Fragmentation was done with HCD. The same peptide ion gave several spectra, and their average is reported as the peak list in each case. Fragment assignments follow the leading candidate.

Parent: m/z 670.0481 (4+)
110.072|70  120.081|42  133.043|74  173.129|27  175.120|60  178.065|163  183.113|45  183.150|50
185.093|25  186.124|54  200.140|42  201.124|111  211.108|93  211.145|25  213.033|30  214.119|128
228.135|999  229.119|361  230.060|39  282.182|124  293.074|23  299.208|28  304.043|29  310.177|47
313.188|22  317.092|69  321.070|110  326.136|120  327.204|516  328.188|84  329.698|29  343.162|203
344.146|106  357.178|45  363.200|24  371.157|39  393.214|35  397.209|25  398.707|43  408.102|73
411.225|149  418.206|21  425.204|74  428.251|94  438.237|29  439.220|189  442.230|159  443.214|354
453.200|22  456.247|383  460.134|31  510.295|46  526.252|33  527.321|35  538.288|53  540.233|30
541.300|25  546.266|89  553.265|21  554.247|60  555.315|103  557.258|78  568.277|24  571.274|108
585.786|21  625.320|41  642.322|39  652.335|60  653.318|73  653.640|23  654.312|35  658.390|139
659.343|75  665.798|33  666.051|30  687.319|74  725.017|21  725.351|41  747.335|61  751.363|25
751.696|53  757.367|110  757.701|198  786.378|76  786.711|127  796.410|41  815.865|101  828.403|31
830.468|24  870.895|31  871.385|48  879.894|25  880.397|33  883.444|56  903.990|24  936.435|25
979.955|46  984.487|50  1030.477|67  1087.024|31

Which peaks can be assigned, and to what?
175.120 (y1 +R); 418.206 (y3 +NE); 546.266 (y4 +Q); 659.343 (y5 +L); 796.410 (y6 +H); 398.707 (y6^2); 883.444 (y7 +S); 984.487 (y8 +T); 585.786 (y9^2 +W); 747.335 (y11^2 +C[Carbamidomethyl]Y); 815.865 (y12^2 +H); 879.894 (y13^2 +Q); 936.435 (y14^2 +L); 979.955 (y15^2 +S); 653.640 (y15^3); 1030.477 (y16^2 +T); 687.319 (y16^3); 1087.024 (y17^2 +L); 725.017 (y17^3); 757.367 (y18^3 +P); 568.277 (y18^4); 786.378 (y19^3 +S); 321.070 (b2 +C[Carbamidomethyl]C[Carbamidomethyl]); 408.102 (b3 +S); 642.322 (y5-NH3); 870.895 (y13-H2O^2); 871.385 (y13-NH3^2); 133.043 (a1); 293.074 (a2); 665.798 (precursor-NH3^4); 110.072 (immonium H); 666.051 (precursor-NH3^4 isotope); 725.351 (y17^3 isotope); 757.701 (y18^3 isotope); 786.711 (y19^3 isotope); 880.397 (y13^2 isotope)

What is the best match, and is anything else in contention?
C[Carbamidomethyl]C[Carbamidomethyl]SPLTSLQHC[Carbamidomethyl]YWTSHLQNER
Certainty: confident